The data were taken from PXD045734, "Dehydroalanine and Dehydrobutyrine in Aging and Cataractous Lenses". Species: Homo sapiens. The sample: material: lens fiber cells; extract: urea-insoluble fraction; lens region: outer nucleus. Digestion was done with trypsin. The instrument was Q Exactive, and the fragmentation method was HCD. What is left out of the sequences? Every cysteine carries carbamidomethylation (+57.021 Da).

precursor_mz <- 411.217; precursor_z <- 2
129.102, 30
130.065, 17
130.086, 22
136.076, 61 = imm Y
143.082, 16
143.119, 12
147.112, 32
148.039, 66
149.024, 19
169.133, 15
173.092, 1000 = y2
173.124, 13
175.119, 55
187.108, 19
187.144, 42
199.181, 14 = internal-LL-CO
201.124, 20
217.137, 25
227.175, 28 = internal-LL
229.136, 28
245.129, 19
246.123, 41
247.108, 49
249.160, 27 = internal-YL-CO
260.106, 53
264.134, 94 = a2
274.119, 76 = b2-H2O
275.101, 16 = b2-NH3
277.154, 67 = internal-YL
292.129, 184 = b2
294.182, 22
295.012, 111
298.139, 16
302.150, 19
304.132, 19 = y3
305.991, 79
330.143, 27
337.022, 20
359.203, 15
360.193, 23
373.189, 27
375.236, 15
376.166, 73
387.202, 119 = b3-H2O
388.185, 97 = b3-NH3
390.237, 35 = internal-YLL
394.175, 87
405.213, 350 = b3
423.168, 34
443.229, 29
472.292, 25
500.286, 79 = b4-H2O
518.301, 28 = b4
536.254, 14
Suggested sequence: QYLLMPG
Conf.: likely